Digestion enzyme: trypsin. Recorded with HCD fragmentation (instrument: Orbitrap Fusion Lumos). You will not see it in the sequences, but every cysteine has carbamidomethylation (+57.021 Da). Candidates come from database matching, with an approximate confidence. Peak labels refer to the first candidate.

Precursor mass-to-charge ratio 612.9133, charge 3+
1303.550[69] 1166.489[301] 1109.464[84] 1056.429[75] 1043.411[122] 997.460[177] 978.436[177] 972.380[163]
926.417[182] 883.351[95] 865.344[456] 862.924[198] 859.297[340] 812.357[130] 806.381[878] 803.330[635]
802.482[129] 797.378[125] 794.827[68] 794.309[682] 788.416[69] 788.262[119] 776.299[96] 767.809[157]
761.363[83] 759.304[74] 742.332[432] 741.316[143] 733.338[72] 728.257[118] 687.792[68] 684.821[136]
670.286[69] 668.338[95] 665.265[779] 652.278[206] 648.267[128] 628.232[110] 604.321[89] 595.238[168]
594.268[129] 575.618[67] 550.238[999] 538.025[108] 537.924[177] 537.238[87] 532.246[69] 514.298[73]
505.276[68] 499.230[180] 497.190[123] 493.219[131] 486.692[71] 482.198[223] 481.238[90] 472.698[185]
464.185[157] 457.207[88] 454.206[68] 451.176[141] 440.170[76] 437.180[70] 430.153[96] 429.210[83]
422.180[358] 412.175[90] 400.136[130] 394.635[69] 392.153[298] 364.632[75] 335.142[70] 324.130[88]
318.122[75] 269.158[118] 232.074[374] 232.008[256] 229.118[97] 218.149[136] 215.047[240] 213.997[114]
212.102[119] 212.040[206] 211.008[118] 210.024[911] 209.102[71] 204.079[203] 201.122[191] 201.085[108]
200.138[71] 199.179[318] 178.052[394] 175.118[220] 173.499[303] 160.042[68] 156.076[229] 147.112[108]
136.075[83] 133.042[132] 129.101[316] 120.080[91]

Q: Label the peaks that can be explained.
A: 133.04 = imm C(cam); 175.12 = y1; 204.08 = a2; 232.07 = b2; 318.12 = y2-NH3; 324.13 = y6-H2O(2+); 364.63 = b7(2+); 422.18 = y3; 430.15 = b8(2+); 440.17 = int(ACAH); 486.69 = b9(2+); 493.22 = y4; 550.24 = y5; 652.28 = y12(2+); 665.27 = y6; 687.79 = y13(2+); 728.26 = b7; 759.30 = y14-NH3(2+); 767.81 = y14(2+); 776.30 = y7-H2O; 794.31 = y7; 803.33 = y15(2+); 859.30 = b8; 865.34 = y8; 883.35 = y16(2+); 972.38 = b9; 978.44 = y9; 1043.41 = b10; 1109.46 = y10; 1166.49 = y11; 1303.55 = y12

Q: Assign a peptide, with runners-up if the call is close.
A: ACACAHGMLAEDGASCR, 0.99

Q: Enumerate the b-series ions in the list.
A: b2, b7, b8, b9 and b10.

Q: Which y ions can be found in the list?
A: y1, y3, y4, y5, y6, y7, y8, y9, y10, y11, y12, y13, y14, y15 and y16.